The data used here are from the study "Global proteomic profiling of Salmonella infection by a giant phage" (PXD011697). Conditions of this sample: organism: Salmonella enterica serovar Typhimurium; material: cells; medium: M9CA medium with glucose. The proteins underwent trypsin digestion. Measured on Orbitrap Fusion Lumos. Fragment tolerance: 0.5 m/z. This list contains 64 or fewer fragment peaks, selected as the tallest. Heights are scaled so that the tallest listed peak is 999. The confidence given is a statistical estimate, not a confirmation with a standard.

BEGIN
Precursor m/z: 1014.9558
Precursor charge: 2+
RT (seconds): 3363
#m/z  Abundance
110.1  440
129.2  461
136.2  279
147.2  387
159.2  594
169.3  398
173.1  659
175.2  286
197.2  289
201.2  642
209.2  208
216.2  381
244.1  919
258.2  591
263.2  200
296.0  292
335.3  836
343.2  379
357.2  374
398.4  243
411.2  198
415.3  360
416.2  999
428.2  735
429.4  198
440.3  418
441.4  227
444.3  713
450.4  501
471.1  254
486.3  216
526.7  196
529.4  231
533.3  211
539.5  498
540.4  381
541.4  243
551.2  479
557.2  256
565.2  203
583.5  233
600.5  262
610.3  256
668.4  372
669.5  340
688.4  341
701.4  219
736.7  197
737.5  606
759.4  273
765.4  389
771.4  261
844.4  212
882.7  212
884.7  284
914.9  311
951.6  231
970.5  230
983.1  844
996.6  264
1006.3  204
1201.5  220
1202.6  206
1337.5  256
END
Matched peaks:
* 147.2 = y1
* 335.3 = y3
* 450.4 = y4
* 551.2 = y5
* 688.4 = y6
* 701.4 = y11(2+)
* 914.9 = y15(2+)
* 201.2 = b2
* 258.2 = b3
* 444.3 = b4
* 557.2 = b5
* 765.4 = b7
* 951.6 = b8
* 129.2 = y1-H2O
* 610.3 = b6-H2O
* 173.1 = a2
* 416.2 = a4
* 529.4 = a5
* 600.5 = a6
* 533.3 = y5-H2O or b9(2+)
* 1006.3 = p-H2O(2+)
* 110.1 = Imm-H
* 159.2 = Imm-W
Suggested sequence: TVGWIAHWNEM(+15.99)HTDGMK, more likely than not; else TVGWIAHWNEM(+15.99)HSEGMK, less likely